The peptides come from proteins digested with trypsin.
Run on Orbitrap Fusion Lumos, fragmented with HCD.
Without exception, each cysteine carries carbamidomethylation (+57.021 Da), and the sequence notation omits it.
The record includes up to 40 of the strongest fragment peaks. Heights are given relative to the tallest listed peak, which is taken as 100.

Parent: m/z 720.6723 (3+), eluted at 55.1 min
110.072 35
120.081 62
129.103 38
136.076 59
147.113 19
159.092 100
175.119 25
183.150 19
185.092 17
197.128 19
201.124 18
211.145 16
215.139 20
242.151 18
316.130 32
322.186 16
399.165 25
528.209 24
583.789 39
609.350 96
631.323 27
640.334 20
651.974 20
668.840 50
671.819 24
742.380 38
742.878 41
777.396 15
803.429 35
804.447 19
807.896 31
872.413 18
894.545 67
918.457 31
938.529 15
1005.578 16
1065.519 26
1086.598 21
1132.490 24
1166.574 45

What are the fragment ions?
175.119 = y1 +R; 609.350 = y5; 803.429 = y7 +GH; 918.457 = y8 +D; 1065.519 = y9 +F; 1166.574 = y10 +T; 583.789 = y10^2; 640.334 = y11^2 +I; 668.840 = y12^2 +G; 742.380 = y13^2 +F; 807.896 = y14^2 +M; 872.413 = y15^2 +E; 631.323 = y11-H2O^2; 399.165 = b3-H2O; 528.209 = b4-H2O; 197.128 = int IT-H2O; 201.124 = int LS; 215.139 = int IT; 316.130 = int WE; 110.072 = Imm-H; 120.081 = Imm-F; 159.092 = Imm-W; 742.878 = y13^2 13C

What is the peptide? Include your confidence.
1. ETWEMFGITFDGHPHLSR [0.99]

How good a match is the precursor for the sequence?
By calculation the m/z is 720.6704, which means an error of +2.6 ppm.